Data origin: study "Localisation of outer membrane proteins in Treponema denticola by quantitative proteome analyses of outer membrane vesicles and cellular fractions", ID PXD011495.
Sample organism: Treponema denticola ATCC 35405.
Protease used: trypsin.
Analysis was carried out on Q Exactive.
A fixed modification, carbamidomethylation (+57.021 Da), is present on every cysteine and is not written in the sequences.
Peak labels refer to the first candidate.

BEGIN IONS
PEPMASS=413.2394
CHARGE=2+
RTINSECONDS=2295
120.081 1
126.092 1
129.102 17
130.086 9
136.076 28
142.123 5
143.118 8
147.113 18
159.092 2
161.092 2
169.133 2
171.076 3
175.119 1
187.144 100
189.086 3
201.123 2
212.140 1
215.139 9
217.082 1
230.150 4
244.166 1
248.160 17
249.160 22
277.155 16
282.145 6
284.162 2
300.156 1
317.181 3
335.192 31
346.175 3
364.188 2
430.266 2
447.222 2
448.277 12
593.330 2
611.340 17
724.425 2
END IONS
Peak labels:
147.113 y1
248.160 y2
335.192 y3
448.277 y4
611.340 y5
724.425 y6
215.139 b2
129.102 y1-H2O
130.086 y1-NH3
230.150 y2-H2O
317.181 y3-H2O
430.266 y4-H2O
593.330 y5-H2O
187.144 a2
161.092 internal ST-CO
171.076 internal ST-H2O
189.086 internal ST
201.123 internal LS
249.160 internal LY-CO
277.155 internal LY
346.175 internal YLS-H2O
364.188 internal YLS
136.076 imm. Y
Peptide matches:
1) TLYLSTK | 99%
PTMs: none
Explained intensity: 90%
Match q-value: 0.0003
Taxon: Treponema denticola
Neutral mass: 824.464 Da